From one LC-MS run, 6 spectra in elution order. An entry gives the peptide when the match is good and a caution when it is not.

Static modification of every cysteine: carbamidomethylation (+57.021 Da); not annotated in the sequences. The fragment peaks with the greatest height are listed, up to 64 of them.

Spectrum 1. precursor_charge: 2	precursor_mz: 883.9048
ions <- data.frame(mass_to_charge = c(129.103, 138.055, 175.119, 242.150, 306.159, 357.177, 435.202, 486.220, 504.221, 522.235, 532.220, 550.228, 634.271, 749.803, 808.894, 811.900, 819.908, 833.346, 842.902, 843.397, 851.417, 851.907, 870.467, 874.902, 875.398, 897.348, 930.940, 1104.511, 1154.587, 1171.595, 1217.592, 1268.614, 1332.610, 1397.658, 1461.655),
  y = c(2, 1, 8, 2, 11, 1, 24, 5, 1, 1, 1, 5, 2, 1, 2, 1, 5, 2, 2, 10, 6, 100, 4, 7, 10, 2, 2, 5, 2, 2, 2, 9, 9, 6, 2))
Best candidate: KIEEVRDAM(+15.99)EN(+0.98)EMR
Assignment confidence: 0.90
Modifications: oxidation on M9 and deamidation on N11
Share of listed intensity explained: 80%
Bonds covered: 6 of 13
From protein: MICOS complex subunit MIC60 (IMMT, Q16891)
Residues: 467-480
Organism: Homo sapiens
Ions assigned:
- 175.119: y1
- 306.159: y2
- 435.202: y3
- 532.220: y4-H2O
- 550.228: y4
- 634.271: y10(2+)
- 833.346: y7-CH4SO
- 851.907: precursor-CH4SO(2+)
- 870.467: b7
- 874.902: precursor-H2O(2+)
- 875.398: precursor-NH3(2+)
- 897.348: y7
- 1217.592: b10
- 1268.614: b11-CH4SO
- 1332.610: b11
- 1397.658: b12-CH4SO
- 1461.655: b12

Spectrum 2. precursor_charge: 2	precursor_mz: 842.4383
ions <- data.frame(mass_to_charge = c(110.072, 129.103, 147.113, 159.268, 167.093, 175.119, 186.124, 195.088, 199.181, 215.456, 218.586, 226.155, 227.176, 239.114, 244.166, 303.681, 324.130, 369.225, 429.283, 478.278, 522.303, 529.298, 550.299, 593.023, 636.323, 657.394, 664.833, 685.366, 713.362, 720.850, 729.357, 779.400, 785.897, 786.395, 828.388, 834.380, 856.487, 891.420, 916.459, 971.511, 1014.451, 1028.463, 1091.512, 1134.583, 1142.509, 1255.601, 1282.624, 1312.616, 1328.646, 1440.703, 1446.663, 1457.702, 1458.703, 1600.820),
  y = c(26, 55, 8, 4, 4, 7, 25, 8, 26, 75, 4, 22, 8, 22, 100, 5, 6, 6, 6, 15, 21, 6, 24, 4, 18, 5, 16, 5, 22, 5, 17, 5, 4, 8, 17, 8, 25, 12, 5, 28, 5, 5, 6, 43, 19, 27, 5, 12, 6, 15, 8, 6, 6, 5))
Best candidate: IIEGHYN(+0.98)GEQLGKPK
Assignment confidence: 0.99
Modifications: deamidation on N7
Share of listed intensity explained: 74%
Bonds covered: 13 of 14
From protein: Glycerol-3-phosphate acyltransferase 1, mitochondrial (GPAM, Q9HCL2)
Residues: 359-373
Organism: Homo sapiens
Ions assigned:
- 110.072: H immonium
- 129.103: y1-H2O
- 147.113: y1
- 167.093: internal GH-CO
- 186.124: internal GK
- 195.088: internal GH
- 199.181: a2
- 226.155: y2-H2O
- 227.176: b2
- 244.166: y2
- 324.130: internal EGH
- 429.283: y4
- 522.303: a5
- 550.299: b5
- 636.323: y11(2+)
- 664.833: y12(2+)
- 685.366: a6
- 713.362: b6
- 729.357: y13(2+)
- 785.897: y14(2+)
- 786.395: y14(2+) M+1
- 828.388: b7
- 856.487: y8
- 971.511: y9
- 1014.451: b9
- 1134.583: y10
- 1142.509: b10
- 1255.601: b11
- 1312.616: b12
- 1440.703: b13
- 1457.702: y13
- 1458.703: y13 M+1

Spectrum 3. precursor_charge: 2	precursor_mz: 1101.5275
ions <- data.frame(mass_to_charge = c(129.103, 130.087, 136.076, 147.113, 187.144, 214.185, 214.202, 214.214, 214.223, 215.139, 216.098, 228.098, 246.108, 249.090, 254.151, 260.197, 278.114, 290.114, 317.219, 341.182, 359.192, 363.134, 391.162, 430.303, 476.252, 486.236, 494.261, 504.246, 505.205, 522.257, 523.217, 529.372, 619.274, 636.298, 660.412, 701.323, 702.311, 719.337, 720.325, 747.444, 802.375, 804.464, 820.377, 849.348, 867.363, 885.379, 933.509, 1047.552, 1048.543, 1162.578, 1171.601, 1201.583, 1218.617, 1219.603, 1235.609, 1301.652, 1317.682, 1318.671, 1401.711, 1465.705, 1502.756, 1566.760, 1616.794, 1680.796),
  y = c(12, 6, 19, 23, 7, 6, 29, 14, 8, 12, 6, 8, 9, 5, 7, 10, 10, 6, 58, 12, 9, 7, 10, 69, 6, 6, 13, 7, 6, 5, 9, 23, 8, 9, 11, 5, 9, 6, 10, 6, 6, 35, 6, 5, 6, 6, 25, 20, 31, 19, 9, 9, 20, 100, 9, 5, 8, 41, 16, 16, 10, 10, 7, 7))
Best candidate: LTGSYNTM(+15.99)VGNN(+0.98)EGSMVLGLK
Assignment confidence: 0.75
Lower-ranked matches: LTGSYNTM(+15.99)VGN(+0.98)NEGSMVLGIK (0.15); LTGSYNTM(+15.99)VGNN(+0.98)EGSMVLGIK (0.05)
Ions assigned (best match):
- 129.103: y1-H2O
- 130.087: y1-NH3
- 136.076: Y immonium
- 147.113: y1
- 187.144: a2
- 215.139: b2
- 216.098: internal NT
- 228.098: internal TGS-H2O
- 246.108: internal TGS
- 249.090: internal TM(+15.99)
- 254.151: b3-H2O
- 260.197: y2
- 278.114: internal YN
- 317.219: y3
- 341.182: b4-H2O
- 359.192: b4
- 363.134: internal NTM(+15.99)
- 430.303: y4
- 494.261: a5
- 504.246: b5-H2O
- 522.257: b5
- 529.372: y5
- 619.274: b6-NH3
- 636.298: b6
- 660.412: y6
- 719.337: b7-H2O
- 720.325: b7-NH3
- 747.444: y7
- 804.464: y8
- 867.363: b8-NH3
- 933.509: y9
- 1048.543: y10
- 1162.578: y11
- 1201.583: y12-H2O
- 1219.603: y12
- 1301.652: y13-NH3
- 1318.671: y13
- 1401.711: y14-CH4SO
- 1465.705: y14
- 1502.756: y15-CH4SO
- 1566.760: y15
- 1616.794: y16-CH4SO
- 1680.796: y16

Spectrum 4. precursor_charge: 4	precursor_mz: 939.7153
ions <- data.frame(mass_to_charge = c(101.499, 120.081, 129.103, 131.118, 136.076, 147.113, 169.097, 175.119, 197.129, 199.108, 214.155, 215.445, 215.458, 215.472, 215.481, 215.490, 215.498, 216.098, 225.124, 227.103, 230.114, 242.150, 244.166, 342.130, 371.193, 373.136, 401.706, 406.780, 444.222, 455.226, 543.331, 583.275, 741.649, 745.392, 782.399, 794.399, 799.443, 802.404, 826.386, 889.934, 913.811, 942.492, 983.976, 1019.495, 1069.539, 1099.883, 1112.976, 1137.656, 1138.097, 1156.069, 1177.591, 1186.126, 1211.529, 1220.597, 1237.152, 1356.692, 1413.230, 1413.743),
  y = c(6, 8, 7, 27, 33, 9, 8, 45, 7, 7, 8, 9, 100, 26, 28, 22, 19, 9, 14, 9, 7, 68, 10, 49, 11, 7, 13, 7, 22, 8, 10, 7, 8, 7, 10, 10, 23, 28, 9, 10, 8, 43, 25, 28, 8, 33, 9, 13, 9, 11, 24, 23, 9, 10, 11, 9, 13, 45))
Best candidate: LQESPEDMPAGQTPHTVILFAHN(+0.98)DLVDKVQPGDR
Assignment confidence: 0.40
Lower-ranked matches: LQESPEDMPAGQTPHTVILFAHNDLVDKVQPGDR at M+1 (0.20)
Deamidation and a 13C precursor both add about 1 Da.
Ions assigned (best match):
- 120.081: F immonium
- 175.119: y1
- 214.155: a2
- 225.124: b2-NH3
- 242.150: b2
- 342.130: internal PED
- 371.193: b3
- 444.222: y4
- 455.226: internal PAGQT
- 799.443: y7
- 1138.097: y20(2+)
- 1237.152: y22(2+)
- 1413.743: y26(2+)

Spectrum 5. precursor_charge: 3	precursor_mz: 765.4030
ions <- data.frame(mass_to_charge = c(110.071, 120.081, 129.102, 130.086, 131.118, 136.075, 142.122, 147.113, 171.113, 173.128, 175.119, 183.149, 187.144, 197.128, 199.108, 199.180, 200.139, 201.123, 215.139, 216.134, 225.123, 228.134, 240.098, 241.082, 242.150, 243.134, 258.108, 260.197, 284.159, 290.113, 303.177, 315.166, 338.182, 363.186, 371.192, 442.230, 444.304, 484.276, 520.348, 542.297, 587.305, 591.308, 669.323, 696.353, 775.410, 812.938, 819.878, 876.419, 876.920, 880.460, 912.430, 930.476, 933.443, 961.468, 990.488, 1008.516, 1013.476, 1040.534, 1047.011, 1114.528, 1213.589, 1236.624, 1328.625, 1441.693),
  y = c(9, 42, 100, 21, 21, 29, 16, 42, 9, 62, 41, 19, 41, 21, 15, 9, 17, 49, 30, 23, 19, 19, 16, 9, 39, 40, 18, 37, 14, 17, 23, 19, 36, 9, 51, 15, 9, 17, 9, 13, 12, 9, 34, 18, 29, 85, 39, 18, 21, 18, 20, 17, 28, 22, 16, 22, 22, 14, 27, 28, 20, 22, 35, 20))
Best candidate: LTSKEEELKDIQN(+0.98)MNFLLK
Assignment confidence: 0.60
Lower-ranked matches: LTSKEEELKDIQNMN(+0.98)FLLK (0.35)
Positional isomers that this scan does not fully resolve.
From protein: Kinectin (KTN1, Q86UP2)
Residues: 630-648
Organism: Homo sapiens
Ions assigned (best match):
- 120.081: F immonium
- 129.102: y1-H2O
- 130.086: y1-NH3
- 147.113: y1
- 187.144: y3(2+)
- 197.128: b2-H2O
- 215.139: b2
- 260.197: y2
- 284.159: b3-H2O
- 520.348: y4
- 587.305: b10(2+)
- 880.460: y7
- 930.476: b8
- 961.468: b16(2+)
- 1008.516: y8
- 1040.534: y17(2+)
- 1236.624: y10

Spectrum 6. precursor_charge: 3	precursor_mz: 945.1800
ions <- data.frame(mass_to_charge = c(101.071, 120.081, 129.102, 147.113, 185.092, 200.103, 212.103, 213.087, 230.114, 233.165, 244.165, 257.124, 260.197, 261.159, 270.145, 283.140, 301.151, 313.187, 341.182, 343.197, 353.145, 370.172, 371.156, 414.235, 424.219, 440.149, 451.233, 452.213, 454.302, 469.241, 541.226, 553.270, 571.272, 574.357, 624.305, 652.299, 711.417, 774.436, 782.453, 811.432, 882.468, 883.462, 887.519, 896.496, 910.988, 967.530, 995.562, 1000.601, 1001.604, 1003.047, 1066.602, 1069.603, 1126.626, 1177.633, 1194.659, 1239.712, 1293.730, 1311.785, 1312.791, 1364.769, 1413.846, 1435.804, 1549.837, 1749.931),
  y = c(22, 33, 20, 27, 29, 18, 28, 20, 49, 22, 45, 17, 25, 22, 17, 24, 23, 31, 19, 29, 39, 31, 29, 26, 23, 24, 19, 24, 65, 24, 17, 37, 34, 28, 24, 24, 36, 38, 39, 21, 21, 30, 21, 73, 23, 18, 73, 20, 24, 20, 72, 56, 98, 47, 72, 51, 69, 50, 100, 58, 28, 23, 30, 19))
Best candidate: QTASVTLQAIAAQN(+0.98)AAVQAVNAHSNILK
Assignment confidence: 0.55
Lower-ranked matches: QTASVTLQAIAAQ(+0.98)NAAVQAVNAHSNILK (0.45)
Positional isomers that this scan does not fully resolve.
From protein: MICOS complex subunit MIC60 (IMMT, Q16891)
Residues: 230-257
Organism: Homo sapiens
Ions assigned (best match):
- 101.071: a1
- 129.102: y1-H2O
- 147.113: y1
- 200.103: internal QA
- 212.103: b2-H2O
- 213.087: b2-NH3
- 230.114: b2
- 244.165: y4(2+)
- 260.197: y2
- 283.140: b3-H2O
- 301.151: b3
- 313.187: internal LQA
- 343.197: internal TLQ
- 370.172: b4-H2O
- 371.156: b4-NH3
- 414.235: internal TLQA
- 469.241: b5-H2O
- 571.272: b6-NH3
- 574.357: y5
- 711.417: y6
- 782.453: y7
- 811.432: b8-H2O
- 882.468: b9-H2O
- 883.462: b9-NH3
- 896.496: y8
- 910.988: y18(2+)
- 967.530: y19(2+)
- 995.562: y9
- 1003.047: y20(2+)
- 1066.602: y10
- 1177.633: y11-NH3
- 1194.659: y11
- 1293.730: y12
- 1364.769: y13
- 1435.804: y14
- 1749.931: y17

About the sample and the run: Recorded for this sample: material: SDS-PAGE gel band of immunoprecipitate; treatment: immunoprecipitation with monoclonal antibody; extract: antibody pull-down, in-gel digest. The protease here was trypsin. The technique used to fragment the peptides was HCD.